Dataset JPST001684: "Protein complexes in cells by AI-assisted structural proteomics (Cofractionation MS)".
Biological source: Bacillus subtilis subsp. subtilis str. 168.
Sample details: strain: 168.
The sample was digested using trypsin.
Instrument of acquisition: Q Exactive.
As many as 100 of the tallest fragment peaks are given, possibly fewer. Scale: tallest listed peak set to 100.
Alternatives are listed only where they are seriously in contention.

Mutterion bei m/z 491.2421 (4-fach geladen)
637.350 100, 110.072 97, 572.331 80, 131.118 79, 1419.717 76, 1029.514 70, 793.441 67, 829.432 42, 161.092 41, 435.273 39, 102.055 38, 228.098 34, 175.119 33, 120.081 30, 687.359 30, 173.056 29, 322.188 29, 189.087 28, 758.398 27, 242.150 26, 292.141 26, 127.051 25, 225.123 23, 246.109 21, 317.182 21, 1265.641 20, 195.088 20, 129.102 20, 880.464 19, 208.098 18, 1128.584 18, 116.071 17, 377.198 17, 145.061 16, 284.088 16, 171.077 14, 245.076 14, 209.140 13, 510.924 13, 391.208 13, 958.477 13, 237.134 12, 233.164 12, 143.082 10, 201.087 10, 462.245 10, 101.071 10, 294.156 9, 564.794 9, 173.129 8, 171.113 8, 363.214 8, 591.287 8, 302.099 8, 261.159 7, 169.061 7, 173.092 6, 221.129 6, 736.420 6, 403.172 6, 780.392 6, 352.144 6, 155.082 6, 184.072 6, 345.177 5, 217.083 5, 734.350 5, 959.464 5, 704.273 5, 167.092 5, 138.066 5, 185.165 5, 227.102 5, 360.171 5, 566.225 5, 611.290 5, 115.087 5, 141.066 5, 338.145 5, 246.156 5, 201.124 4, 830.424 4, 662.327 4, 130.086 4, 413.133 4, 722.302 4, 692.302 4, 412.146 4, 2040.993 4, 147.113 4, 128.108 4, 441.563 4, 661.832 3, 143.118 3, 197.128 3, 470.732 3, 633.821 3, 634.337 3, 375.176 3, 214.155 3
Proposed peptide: LQGDEPGHVAEAADHIFR (99%)
PTMs: none
Monoisotopic mass: 1960.9391 Da
Bond coverage: 14 of 17
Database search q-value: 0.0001
From protein: Galactose-1-phosphate uridylyltransferase (galT, P39575)
Position in protein: 316-333
Species: Bacillus subtilis
Precursor neutral mass: 1960.939 Da
Stretches of unproven order: L1-Q2, G3-E5
Ion assignments: 101.071 [imm Q] | 102.055 [imm E] | 110.072 [imm H] | 120.081 [imm F] | 175.119 [y1] | 214.155 [a2] | 225.123 [b2-NH3] | 242.150 [b2] | 284.088 [GDE-H2O internal] | 292.141 [PGH internal] | 294.156 [GHV internal] | 302.099 [GDE internal] | 322.188 [y2] | 391.208 [PGHV internal] | 435.273 [y3] | 441.563 [y12(3+)] | 462.245 [PGHVA internal] | 470.732 [y8-H2O(2+)] | 564.794 [y10(2+)] | 572.331 [y4] | 591.287 [PGHVAE internal] | 661.832 [y12(2+)] | 687.359 [y5] | 758.398 [y6] | 829.432 [y7] | 958.477 [y8] | 1029.514 [y9] | 1128.584 [y10] | 1265.641 [y11] | 1419.717 [y13]